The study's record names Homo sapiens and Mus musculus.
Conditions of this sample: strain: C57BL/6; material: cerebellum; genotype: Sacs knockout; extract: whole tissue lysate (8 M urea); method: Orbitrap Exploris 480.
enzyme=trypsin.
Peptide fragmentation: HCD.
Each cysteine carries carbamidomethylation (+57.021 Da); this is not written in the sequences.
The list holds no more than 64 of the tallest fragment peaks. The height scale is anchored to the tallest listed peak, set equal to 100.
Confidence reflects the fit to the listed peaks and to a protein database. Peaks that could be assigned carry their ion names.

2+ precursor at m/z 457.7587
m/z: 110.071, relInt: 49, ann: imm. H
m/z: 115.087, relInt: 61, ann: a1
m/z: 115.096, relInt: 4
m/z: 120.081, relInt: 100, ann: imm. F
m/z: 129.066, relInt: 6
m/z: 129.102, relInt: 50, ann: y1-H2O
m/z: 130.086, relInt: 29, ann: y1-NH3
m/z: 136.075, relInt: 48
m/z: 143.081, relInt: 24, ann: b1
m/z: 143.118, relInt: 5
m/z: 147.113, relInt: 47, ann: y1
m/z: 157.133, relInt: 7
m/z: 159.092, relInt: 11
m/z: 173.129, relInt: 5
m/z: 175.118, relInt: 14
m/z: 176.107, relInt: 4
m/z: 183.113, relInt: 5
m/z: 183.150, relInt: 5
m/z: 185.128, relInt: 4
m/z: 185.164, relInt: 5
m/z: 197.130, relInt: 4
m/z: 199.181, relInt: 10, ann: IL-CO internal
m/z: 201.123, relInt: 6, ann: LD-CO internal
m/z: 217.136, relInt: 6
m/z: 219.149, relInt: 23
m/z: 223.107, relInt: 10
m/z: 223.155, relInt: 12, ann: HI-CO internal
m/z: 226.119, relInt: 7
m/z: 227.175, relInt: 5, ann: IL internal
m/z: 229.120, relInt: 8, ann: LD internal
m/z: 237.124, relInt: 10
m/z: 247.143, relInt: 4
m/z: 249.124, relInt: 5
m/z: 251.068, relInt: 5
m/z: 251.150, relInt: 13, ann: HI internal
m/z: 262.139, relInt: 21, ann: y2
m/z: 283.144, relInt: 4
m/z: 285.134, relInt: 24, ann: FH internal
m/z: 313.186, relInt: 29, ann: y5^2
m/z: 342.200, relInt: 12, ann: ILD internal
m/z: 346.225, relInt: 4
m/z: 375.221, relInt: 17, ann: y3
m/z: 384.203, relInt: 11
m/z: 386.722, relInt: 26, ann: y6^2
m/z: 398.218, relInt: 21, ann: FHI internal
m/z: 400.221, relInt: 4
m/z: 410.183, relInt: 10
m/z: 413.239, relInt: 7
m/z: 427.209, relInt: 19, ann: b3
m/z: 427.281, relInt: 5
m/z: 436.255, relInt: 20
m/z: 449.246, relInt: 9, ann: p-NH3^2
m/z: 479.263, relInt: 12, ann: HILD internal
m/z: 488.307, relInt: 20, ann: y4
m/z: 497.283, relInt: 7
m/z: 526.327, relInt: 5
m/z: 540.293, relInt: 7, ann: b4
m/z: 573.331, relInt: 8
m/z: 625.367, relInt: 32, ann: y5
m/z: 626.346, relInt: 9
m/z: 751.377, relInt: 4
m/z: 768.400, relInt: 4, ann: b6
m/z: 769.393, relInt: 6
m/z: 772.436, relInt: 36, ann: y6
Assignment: [+43.0058]-VFHILDK - strong, 90%
Modified residues: carbamylation on the N-terminus | Mass error: +0.8 ppm | Intensity explained: 70% | Cleavages seen: 6 of 6 | Source protein: Parvalbumin alpha (Pvalb, P32848) | Organism: Mus musculus | Residues the ladder does not order: none